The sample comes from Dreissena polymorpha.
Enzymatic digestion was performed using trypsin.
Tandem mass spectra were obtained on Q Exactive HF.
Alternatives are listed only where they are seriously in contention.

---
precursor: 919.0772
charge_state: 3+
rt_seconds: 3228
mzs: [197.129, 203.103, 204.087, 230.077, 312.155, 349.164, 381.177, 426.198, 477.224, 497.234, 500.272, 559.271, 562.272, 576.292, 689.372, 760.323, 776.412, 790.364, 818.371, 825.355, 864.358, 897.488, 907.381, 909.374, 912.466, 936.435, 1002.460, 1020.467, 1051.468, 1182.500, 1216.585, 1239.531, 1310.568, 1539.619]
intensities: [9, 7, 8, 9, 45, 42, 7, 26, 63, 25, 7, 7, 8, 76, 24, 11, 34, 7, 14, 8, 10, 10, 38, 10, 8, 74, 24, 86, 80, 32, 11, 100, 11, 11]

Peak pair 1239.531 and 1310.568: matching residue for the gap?
The spacing of 71.037 matches alanine (A), whose residue mass is 71.037.

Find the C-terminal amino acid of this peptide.
Arginine, written R.

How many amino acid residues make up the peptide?
24 residues.

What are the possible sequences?
TTC[+57.0215]GTKEEIPVDNAGMDC[+57.0215]SIVQC[+57.0215]R[+14.0157] (probable)

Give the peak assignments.
349.164 is y2+ +C[+57.0215]R[+14.0157], 477.224 is y3+ +Q, 576.292 is y4+ +V, 689.372 is y5+ +I, 776.412 is y6+ +S, 936.435 is y7+ +C[+57.0215], 1051.468 is y8+ +D, 1182.500 is y9+ +M, 1239.531 is y10+ +G, 1310.568 is y11+ +A, 1539.619 is y13+ +DN, 203.103 is b2+ +TT, 907.381 is b8+, 1020.467 is b9+ +I, 559.271 is b10++ +P, 1216.585 is b11+ +V, 760.323 is b7-H2O+, 1002.460 is b9-H2O+, 197.129 is int. PV, 230.077 is int. DN, 312.155 is int. PVD, 426.198 is int. PVDN, 497.234 is int. PVDNA, 500.272 is int. KEEI